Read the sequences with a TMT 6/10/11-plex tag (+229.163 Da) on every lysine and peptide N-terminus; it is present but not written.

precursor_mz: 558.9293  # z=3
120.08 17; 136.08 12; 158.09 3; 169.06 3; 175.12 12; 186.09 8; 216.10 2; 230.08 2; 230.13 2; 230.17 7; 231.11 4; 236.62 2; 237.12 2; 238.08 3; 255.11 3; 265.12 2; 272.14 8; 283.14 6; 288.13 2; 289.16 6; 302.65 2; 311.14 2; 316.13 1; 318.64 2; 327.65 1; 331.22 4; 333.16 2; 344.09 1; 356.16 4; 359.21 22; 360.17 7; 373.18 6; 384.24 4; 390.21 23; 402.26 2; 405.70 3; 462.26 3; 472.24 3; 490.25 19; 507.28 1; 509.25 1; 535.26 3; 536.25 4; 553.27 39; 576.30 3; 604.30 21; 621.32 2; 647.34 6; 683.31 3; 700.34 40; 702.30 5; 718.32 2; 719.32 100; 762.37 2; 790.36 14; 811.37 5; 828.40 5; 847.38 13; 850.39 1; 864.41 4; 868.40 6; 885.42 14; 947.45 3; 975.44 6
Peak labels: {"y1": 175.12, "y2": 289.16, "y3": 390.21, "y4": 553.27, "y5": 700.34, "y6": 828.40, "y7": 885.42, "y9^2": 536.25, "b1": 359.21, "b2": 490.25, "b3": 604.30, "b4": 719.32, "b5": 790.36, "b6": 847.38, "b7": 975.44, "y1-NH3": 158.09, "y2-NH3": 272.14, "y3-NH3": 373.18, "y4-H2O": 535.26, "y5-NH3": 683.31, "y6-NH3": 811.37, "y6-H2O^2": 405.70, "y7-NH3": 868.40, "b2-H2O": 472.24, "b4-NH3": 702.30, "a1": 331.22, "a2": 462.26, "a3": 576.30, "a5": 762.37, "a7": 947.45, "internal GQ": 186.09, "internal TN": 216.10, "internal ND": 230.08, "internal YT-CO": 237.12, "internal YT": 265.12, "internal FY-CO": 283.14, "internal FY": 311.14, "internal GQF": 333.16, "imm. F": 120.08, "imm. Y": 136.08, "tag ion": 230.17}
Call: EMNDAGQFYTNR (99%)
Modified residues: only the fixed ones
Formula: C68[13C]4H108N19[15N]O24S
Mass error: -0.6 ppm
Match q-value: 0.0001
Protein match: Adenylyl cyclase-associated protein (capt, Q9VPX6)
Location: 474-485
Taxon: Drosophila melanogaster
Order not fixed by the main ion series: none

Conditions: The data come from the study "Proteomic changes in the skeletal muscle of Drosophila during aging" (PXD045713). Organism of origin: Drosophila melanogaster. The sample: run type: fraction series; strain: w1118; material: thorax (skeletal muscle), male; mixed conditions: age 1 week and 8 weeks; fraction: 6. Peptides were produced with trypsin as the protease. Acquisition details: instrument Orbitrap Fusion, fragmentation HCD.